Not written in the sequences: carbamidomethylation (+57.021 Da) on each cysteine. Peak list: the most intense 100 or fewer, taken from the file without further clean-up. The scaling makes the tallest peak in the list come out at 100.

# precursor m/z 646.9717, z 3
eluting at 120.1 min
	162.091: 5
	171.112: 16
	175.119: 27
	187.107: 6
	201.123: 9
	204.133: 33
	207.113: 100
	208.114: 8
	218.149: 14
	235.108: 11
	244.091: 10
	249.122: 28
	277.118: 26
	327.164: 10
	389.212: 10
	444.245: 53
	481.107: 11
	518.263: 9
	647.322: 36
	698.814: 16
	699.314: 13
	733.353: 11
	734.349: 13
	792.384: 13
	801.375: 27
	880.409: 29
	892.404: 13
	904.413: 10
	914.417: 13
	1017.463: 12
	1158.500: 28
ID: LGGESVFMTHFTNEGQGK, fairly high
Elemental formula: C84H127N23O28S | Calculated mass: 1937.8942 Da | Mass error: -0.5 ppm | Cleavages seen: 7 of 17 | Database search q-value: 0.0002 | Source protein: TIGR00266 family protein (PA3696, Q9HXU4) | Organism: Pseudomonas aeruginosa | Observed mass: 1937.893 Da | Order not shown by the fragments: L1-G2, G3-V6, F7-T9, T12-E14, G15-Q16, G17-K18
Marked peaks:
171.112  b2
187.107  y2-NH3
204.133  y2
244.091  int(GGE)
389.212  y4
698.814  y12 2+
699.314  y12 2+ M+1
733.353  y7
880.409  y8
904.413  b9-H2O
1017.463  y9

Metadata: Taxonomy: Pseudomonas aeruginosa PAO1. Conditions of this sample: material: cells; medium: M9 minimal medium; time: 16 h (mid-log phase). Proteins were proteolysed with trypsin. The instrument in this experiment was Q Exactive.